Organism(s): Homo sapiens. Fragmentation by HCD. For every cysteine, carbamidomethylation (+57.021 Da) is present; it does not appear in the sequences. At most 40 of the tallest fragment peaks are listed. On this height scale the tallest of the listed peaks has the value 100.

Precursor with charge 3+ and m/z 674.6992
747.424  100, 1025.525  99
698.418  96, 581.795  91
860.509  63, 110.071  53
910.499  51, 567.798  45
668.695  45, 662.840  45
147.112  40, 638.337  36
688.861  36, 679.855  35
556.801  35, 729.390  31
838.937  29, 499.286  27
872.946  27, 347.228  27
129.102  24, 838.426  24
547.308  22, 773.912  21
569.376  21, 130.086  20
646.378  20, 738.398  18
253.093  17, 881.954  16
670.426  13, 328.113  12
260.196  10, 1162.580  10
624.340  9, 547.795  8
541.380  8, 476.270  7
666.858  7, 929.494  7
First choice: RLLSVEPDDHLTVAESLK
Confidence: confident
Mods: none | Molecular formula: C88H148N24O30 | Theoretical neutral mass: 2021.0793 Da | Observed mass: 2021.076 Da | Order not fixed by the main ion series: R1-V5, P7-D8
Peak identities: y1 147.112 | y2 260.196 | y3 347.228 | y4 476.270 | y5 547.308 | y6 646.378 | y7 747.424 | y8 860.509 | y9(2+) 499.286 | y10(2+) 556.801 | y12(2+) 662.840 | b5 569.376 | b6 698.418 | b8 910.499 | b9 1025.525 | b10 1162.580 | b10(2+) 581.795 | b11(2+) 638.337 | b12(2+) 688.861 | b13(2+) 738.398 | b14(2+) 773.912 | b16(2+) 881.954 | y1-H2O 129.102 | y1-NH3 130.086 | y10-H2O(2+) 547.795 | b12-H2O(2+) 679.855 | b13-H2O(2+) 729.390 | b16-H2O(2+) 872.946 | b17-H2O(2+) 929.494 | a5 541.380 | a6 670.426 | precursor-H2O(3+) 668.695 | internal DH 253.093 | internal PDD 328.113 | H immonium 110.071